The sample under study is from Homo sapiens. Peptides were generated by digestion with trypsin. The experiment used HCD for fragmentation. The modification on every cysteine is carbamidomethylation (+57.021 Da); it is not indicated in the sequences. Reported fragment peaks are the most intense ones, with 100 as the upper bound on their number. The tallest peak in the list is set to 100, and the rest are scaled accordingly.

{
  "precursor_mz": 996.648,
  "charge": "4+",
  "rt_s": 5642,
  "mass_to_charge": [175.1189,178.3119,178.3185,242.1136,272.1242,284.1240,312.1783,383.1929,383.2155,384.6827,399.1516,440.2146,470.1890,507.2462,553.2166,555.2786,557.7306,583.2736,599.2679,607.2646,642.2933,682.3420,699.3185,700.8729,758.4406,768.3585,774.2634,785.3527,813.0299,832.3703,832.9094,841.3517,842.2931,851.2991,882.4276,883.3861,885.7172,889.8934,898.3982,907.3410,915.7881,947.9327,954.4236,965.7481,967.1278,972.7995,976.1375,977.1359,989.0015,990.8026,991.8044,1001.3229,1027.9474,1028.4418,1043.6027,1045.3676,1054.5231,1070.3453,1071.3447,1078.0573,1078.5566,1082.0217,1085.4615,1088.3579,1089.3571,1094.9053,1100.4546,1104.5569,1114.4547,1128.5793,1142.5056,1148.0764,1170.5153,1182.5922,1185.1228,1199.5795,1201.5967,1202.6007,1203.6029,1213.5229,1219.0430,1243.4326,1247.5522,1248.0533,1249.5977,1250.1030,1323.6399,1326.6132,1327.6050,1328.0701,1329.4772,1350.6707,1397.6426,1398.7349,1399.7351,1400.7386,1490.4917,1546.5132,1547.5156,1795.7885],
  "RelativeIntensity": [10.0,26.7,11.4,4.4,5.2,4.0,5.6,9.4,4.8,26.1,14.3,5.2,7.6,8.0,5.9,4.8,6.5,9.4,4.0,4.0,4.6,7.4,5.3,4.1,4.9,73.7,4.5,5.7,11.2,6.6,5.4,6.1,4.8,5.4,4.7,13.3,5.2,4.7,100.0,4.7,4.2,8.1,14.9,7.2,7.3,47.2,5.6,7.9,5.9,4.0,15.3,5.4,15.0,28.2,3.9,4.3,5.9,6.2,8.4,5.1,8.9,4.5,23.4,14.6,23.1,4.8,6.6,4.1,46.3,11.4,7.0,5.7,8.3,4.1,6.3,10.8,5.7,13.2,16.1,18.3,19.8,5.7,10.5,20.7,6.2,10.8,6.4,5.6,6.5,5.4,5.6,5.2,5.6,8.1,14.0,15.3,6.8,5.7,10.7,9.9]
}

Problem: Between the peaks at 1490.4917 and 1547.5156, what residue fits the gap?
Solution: The step is 57.0239; glycine (G) has residue mass 57.0215 and matches it.

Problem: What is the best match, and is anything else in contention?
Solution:
#1 GDGWHCECSPGSCGPGLDCVPEGDALVCADPCQAHR | 99%

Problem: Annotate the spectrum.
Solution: 175.1189 is y1 +R, 312.1783 is y2 +H, 383.2155 is y3 +A, 768.3585 is y6 +PCQ, 384.6827 is y6(2+), 883.3861 is y7 +D, 954.4236 is y8 +A, 1114.4547 is y9 +C, 557.7306 is y9(2+), 1213.5229 is y10 +V, 607.2646 is y10(2+), 1326.6132 is y11 +L, 1397.6426 is y12 +A, 785.3527 is y14(2+) +GD, 1795.7885 is y16 +PE, 898.3982 is y16(2+), 599.2679 is y16(3+), 947.9327 is y17(2+) +V, 1027.9474 is y18(2+) +C, 1085.4615 is y19(2+) +D, 1170.5153 is y21(2+) +GL, 1219.0430 is y22(2+) +P, 813.0299 is y22(3+), 1247.5522 is y23(2+) +G, 965.7481 is y27(3+), 553.2166 is b5, 842.2931 is b7 +CE, 1089.3571 is b9 +CS, 1243.4326 is b11 +PG, 1490.4917 is b13 +SC, 1547.5156 is b14 +G, 774.2634 is b14(2+), 851.2991 is b16(2+) +PG, 1045.3676 is b19(2+) +LDC, 1094.9053 is b20(2+) +V, 841.3517 is y15-NH3(2+), 889.8934 is y16-NH3(2+), 1071.3447 is b9-H2O, 242.1136 is internal SPG, 284.1240 is internal PEG, 383.1929 is internal PGLD, 399.1516 is internal PEGD, 470.1890 is internal PEGDA, 583.2736 is internal PEGDAL, 642.2933 is internal PGLDCV, 1028.4418 is y18(2+) M+1, 1248.0533 is y23(2+) M+1, 1327.6050 is y11 M+1

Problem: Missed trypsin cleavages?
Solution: Missed sites: 0.

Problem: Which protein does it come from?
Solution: Uromodulin (UMOD, P07911), residues 143 to 178.

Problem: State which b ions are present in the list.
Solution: b5, b7, b9, b11, b13, b14, b16, b19 and b20.

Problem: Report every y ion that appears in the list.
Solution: y1, y2, y3, y6, y7, y8, y9, y10, y11, y12, y14, y16, y17, y18, y19, y21, y22, y23 and y27.